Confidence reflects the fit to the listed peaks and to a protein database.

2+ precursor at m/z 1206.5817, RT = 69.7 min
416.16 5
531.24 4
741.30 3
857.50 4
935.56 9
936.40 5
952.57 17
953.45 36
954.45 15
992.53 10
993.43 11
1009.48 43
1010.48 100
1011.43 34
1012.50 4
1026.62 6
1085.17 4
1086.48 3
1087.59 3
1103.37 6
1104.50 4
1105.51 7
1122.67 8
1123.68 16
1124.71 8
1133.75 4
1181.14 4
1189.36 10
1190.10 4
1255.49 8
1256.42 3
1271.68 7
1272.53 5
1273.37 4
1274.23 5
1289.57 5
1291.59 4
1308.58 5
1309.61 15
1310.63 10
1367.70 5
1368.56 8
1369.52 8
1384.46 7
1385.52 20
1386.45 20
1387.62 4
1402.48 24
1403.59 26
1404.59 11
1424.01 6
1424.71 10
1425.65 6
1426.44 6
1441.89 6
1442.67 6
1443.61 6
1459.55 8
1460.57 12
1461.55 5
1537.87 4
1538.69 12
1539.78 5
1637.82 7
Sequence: NFVNGQDVNDWIGPPNNN[Deamidated]GVIK
ID confidence: 0.80
Alternative assignments: something else, 0.20
Observed mass: 2411.149 Da
Interpreted peaks: y10 = 1010.48; y9 = 953.45; y10 13C = 1011.43; b12 13C = 1403.59; b12 = 1402.48; b12-17 = 1385.52; b12-17 13C = 1386.45; y11 = 1123.68; y12 = 1309.61; y9 13C = 954.45; y14 = 1538.69; y10-17 = 993.43; y10-18 = 992.53; y12 13C = 1310.63; y13 = 1424.71; y9-18 = 935.56; y11 13C = 1124.71; b13 = 1459.55; y15 = 1637.82; y11-18 = 1105.51; y19^2 = 1026.62; y13 13C = 1425.65; b10 = 1103.37; b11 = 1289.57; y4 = 416.16; y5 = 531.24; b10 13C = 1104.50; y12-18 = 1291.59; y7-18 = 741.30; b10-17 = 1086.48

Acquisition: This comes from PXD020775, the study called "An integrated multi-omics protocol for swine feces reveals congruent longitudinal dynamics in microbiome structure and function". The biological material was derived from Sus scrofa domesticus. The protein sample was treated with trypsin for digestion. Instrument used: LTQ Orbitrap Velos. Fragmentation used: CID. Fragment masses are of low resolution, good to about 0.5 m/z.